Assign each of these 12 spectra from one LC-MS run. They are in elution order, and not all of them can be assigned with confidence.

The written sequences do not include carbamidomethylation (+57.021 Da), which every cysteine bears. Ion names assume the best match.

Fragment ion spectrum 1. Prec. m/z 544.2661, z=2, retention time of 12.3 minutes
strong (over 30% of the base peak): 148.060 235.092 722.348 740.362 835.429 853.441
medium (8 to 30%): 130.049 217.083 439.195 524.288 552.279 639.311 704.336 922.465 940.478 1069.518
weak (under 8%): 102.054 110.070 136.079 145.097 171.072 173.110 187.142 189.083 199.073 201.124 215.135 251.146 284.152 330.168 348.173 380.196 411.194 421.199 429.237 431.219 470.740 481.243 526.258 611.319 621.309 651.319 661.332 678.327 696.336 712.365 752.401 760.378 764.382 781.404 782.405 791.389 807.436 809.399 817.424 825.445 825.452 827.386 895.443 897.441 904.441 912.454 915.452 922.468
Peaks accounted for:
148.060,y1
235.092,y2
853.441,b7
940.478,b8
470.740,b8^2+
130.049,y1-18
217.083,y2-18
835.429,b7-18
922.465,b8-18
825.445,a7
102.054,immonium E
110.070,immonium H
Candidate peptides:
1) FARHINNSE (prob. 75%)
Observed mass: 1086.518 Da

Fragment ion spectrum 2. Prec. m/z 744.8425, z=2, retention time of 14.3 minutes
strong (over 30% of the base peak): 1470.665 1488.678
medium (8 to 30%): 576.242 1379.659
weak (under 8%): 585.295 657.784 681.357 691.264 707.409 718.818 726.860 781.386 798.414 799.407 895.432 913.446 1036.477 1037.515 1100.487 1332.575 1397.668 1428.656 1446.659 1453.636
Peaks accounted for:
585.295,y4
798.414,y6
913.446,y7
576.242,b4
691.264,b5
657.784,b10^2+
781.386,y6-17
895.432,y7-18
1488.678,precursor
Candidate peptides:
1) CVCRDGRLHCR (prob. 90%)
Formula: C56H97N25O17S3
Mass error: +3.2 ppm
Backbone bonds with an ion: 4 of 10
Observed mass: 1487.670 Da

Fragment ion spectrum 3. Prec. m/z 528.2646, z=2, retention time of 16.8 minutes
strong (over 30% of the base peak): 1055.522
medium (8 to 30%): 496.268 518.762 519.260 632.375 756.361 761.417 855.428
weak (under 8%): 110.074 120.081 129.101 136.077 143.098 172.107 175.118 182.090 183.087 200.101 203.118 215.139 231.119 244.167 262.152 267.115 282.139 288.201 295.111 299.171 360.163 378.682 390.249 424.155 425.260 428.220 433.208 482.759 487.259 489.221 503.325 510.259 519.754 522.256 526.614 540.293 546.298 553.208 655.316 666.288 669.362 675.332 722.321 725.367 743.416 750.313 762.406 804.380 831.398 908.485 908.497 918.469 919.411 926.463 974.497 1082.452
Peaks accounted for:
175.118,y1
262.152,y2
390.249,y3
503.325,y4
632.375,y5
761.417,y6
908.485,y7
295.111,b2
424.155,b3
666.288,b5
743.416,y6-18
267.115,a2
496.268,precursor-64^2+
519.260,precursor-18^2+
519.754,precursor-17^2+
1055.522,precursor
120.081,immonium F
Candidate peptides:
1) M[+15.9949]FEELKSR (prob. 99%)
Formula: C45H74N12O15S
Mass error: +2.8 ppm
Backbone bonds with an ion: 7 of 7
Observed mass: 1054.515 Da

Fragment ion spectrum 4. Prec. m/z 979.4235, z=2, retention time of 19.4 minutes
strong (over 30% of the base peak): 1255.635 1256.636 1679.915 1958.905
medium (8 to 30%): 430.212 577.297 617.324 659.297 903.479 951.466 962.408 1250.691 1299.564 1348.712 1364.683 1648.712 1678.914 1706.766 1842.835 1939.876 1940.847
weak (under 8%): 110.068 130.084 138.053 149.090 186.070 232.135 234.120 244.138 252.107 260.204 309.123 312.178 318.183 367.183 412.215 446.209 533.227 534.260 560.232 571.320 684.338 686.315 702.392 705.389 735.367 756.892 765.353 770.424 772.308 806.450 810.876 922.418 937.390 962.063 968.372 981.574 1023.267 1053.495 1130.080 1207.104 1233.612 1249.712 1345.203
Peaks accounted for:
765.353,y6
951.466,y7
1299.564,y10
1706.766,y14
922.418,y15^2+
252.107,b2
560.232,b5
659.297,b6
1648.712,b14
130.084,y1-17
430.212,y3-17
Candidate peptides:
1) NHGHNVCSTWGNFHYK (prob. 90%)
Formula: C86H116N28O24S
Mass error: -5.8 ppm
Backbone bonds with an ion: 7 of 15
Observed mass: 1956.832 Da

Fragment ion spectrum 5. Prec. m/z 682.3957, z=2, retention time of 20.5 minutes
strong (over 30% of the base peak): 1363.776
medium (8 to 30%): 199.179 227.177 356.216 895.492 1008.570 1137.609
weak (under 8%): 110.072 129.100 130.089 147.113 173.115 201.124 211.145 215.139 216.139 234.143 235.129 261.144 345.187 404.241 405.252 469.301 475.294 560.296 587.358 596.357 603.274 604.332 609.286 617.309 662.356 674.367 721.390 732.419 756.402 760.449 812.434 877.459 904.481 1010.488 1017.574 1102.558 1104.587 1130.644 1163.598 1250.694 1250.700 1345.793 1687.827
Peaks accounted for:
147.113,y1
234.143,y2
475.294,y5
604.332,y6
732.419,y7
895.492,y8
1008.570,y9
1137.609,y10
1250.700,y11
227.177,b2
356.216,b3
469.301,b4
760.449,b6
1017.574,b9
1130.644,b10
129.100,y1-18
560.296,y10-18^2+
199.179,a2
1363.776,precursor
201.124,internal IS
405.252,internal LYK
Candidate peptides:
1) LIELYKEAGISK (prob. 99%)
Formula: C63H106N14O19
Mass error: +0.7 ppm
Backbone bonds with an ion: 10 of 11
Observed mass: 1362.777 Da

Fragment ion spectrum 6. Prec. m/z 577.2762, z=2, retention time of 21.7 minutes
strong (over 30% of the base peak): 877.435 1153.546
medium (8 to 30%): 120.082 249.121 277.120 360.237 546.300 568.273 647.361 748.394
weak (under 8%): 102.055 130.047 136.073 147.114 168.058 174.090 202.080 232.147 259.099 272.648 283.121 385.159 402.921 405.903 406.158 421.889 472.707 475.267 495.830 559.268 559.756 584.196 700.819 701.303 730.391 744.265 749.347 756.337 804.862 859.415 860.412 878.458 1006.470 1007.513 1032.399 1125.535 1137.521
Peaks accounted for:
147.114,y1
360.237,y3
475.267,y4
546.300,y5
748.394,y7
877.435,y8
1006.470,y9
277.120,b2
406.158,b3
730.391,y7-18
859.415,y8-18
860.412,y8-17
249.121,a2
568.273,precursor-18^2+
1153.546,precursor
102.055,immonium E
120.082,immonium F
Candidate peptides:
1) FEETTADGRK (prob. 99%)
Formula: C48H76N14O19
Mass error: -2.8 ppm
Backbone bonds with an ion: 7 of 9
Observed mass: 1152.538 Da

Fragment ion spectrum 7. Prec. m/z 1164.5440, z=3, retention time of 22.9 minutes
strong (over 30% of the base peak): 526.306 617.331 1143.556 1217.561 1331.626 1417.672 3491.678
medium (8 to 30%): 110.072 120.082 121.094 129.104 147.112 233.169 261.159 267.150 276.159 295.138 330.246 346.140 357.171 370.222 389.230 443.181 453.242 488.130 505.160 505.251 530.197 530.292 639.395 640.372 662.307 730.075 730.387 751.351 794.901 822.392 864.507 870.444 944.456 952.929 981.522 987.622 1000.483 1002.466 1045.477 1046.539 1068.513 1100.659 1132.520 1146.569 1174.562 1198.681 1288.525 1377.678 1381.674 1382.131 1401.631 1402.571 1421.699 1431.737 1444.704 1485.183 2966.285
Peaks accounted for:
147.112,y1
276.159,y2
526.306,y4
639.395,y5
870.444,y7
1217.561,y10
1331.626,y11
1444.704,y12
751.351,y13^2+
261.159,b2
617.331,b5
1198.681,b10
794.901,b13^2+
2966.285,b25
129.104,y1-18
233.169,a2
110.072,immonium H
120.082,immonium F
Candidate peptides:
1) IFLQDIKKPDCDDWESGLNAM[+15.9949]ECALHLEK (prob. 90%)
Formula: C151H235N39O50S3
Mass error: -3.0 ppm
Backbone bonds with an ion: 13 of 28
Observed mass: 3490.610 Da

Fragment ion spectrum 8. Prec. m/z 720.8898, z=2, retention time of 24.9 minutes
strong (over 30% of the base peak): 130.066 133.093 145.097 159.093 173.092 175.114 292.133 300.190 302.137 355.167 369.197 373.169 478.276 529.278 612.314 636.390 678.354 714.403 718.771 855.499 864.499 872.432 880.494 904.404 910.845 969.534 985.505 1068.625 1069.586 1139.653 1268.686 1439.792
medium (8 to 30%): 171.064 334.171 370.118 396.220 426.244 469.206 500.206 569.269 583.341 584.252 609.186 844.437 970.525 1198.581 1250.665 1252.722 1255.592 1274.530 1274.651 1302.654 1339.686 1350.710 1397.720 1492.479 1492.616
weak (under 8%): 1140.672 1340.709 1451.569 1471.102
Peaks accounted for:
855.499,y7
969.534,y8
1068.625,y9
1139.653,y10
1268.686,y11
173.092,b2
302.137,b3
373.169,b4
1250.665,y11-18
355.167,b4-18
145.097,a2
Candidate peptides:
1) TAEAVNFATLLYK (prob. 90%)
Formula: C67H105N15O20
Mass error: -0.7 ppm
Backbone bonds with an ion: 5 of 12
Observed mass: 1439.765 Da

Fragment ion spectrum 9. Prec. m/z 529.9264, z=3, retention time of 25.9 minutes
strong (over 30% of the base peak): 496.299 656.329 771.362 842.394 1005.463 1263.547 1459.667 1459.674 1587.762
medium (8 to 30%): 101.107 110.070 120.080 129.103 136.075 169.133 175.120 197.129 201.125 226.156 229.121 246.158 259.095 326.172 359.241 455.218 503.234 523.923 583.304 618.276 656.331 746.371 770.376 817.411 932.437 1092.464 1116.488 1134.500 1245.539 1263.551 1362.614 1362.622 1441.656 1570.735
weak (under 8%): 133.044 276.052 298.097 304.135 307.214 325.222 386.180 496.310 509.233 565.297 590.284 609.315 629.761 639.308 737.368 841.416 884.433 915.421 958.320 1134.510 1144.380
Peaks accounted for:
175.120,y1
246.158,y2
359.241,y3
496.299,y4
656.329,y5
770.376,y6
841.416,y7
226.156,b2
325.222,b3
583.304,b5
746.371,b6
817.411,b7
639.308,y5-17
1116.488,y9-17
1245.539,y10-17
1441.656,y12-17
307.214,b3-18
565.297,b5-18
101.107,a1
523.923,precursor-17^3+
326.172,internal PVE
455.218,internal PVEE
618.276,internal PVEEY
110.070,immonium H
133.044,immonium C(cam)
136.075,immonium Y
Candidate peptides:
1) KPVEEYANCHLAR as its M+1 isotope (prob. 90%)
Formula: C68H107N21O21S
Backbone bonds with an ion: 10 of 12
Observed mass: 1586.757 Da (M+1 peak)

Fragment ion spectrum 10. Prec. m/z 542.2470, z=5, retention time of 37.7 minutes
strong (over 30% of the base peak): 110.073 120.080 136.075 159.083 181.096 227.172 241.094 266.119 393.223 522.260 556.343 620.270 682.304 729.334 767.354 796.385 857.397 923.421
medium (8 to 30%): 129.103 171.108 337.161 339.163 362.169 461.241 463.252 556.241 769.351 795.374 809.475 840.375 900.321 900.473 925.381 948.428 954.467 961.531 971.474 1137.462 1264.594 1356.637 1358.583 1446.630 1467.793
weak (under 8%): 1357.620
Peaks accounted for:
393.223,y3
522.260,y4
682.304,y5
795.374,y6
620.270,b5
767.354,b6
1356.637,b11
948.428,b8-17
556.241,b9-17^2+
769.351,b13-17^2+
362.169,internal PTY
461.241,internal PTYV
110.073,immonium H
120.080,immonium F
136.075,immonium Y
Candidate peptides:
1) HQPQEFPTYVEPTNDEICEAFR (prob. 90%)
Formula: C119H171N31O40S
Mass error: -1.3 ppm
Backbone bonds with an ion: 7 of 21
Observed mass: 2706.199 Da

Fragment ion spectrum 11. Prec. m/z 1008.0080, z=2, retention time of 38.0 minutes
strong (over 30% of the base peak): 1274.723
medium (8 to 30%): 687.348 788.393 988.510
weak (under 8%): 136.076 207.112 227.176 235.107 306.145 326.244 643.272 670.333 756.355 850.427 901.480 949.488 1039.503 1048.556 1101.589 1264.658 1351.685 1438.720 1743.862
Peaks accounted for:
235.107,b2
306.145,b3
643.272,b6
756.355,b7
1039.503,b10-18
207.112,a2
136.076,immonium Y
Candidate peptides:
1) YAASSYLSLTPEQWRSR (prob. 90%)
Formula: C90H135N25O28
Mass error: +5.3 ppm
Backbone bonds with an ion: 4 of 16
Observed mass: 2014.001 Da

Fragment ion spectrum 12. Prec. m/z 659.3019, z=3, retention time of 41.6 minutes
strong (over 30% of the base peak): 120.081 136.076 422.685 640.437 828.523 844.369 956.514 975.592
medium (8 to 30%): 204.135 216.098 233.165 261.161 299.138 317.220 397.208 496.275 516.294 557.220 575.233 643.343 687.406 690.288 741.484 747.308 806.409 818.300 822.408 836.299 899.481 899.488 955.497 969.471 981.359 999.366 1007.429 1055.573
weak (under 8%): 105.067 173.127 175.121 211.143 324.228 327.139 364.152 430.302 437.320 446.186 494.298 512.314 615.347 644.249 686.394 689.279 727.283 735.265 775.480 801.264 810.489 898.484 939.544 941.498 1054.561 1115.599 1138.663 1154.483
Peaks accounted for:
175.121,y1
690.288,y5
747.308,y6
844.369,y7
422.685,y7^2+
1007.429,y8
1154.483,y9
327.139,b2
822.408,b7
969.471,b8
446.186,y3-18
575.233,y4-18
299.138,a2
397.208,internal PLGE
496.275,internal PLGEV
643.343,internal PLGEVF
120.081,immonium F
136.076,immonium Y
Candidate peptides:
1) YYPLGEVFYPGPECER (prob. 90%)
Formula: C92H126N20O27S
Mass error: +0.8 ppm
Backbone bonds with an ion: 7 of 15
Observed mass: 1974.884 Da

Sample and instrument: Species listed for the study: Homo sapiens and Trypanosoma cruzi cruzi. Proteins were digested with trypsin. The peptides were measured on TripleTOF 6600.